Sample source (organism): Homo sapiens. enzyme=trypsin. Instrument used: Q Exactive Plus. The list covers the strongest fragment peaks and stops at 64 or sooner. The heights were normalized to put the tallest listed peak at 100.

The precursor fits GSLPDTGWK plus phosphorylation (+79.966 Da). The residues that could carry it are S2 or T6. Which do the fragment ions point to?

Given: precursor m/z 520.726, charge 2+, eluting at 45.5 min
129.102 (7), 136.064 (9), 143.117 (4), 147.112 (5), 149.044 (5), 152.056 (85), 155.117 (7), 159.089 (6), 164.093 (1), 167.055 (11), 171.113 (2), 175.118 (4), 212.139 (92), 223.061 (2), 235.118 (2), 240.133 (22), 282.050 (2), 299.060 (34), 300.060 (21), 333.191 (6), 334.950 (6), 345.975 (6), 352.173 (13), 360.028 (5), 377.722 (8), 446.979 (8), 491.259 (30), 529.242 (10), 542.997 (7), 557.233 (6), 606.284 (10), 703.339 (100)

S2 is the modified position, so the peptide reads GS[+79.9663]LPDTGWK. Localization to S2 is in line with y6^2 at 352.173, y4 at 491.259 and y6 at 703.339; localization to T6 is not.

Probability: 0.99
Ions assigned: 129.102 is y1-H2O, 147.112 is y1, 159.089 is imm W, 240.133 is b3-H3PO4, 333.191 is y2, 352.173 is y6^2, 491.259 is y4, 557.233 is internal PDTGW, 606.284 is y5, 703.339 is y6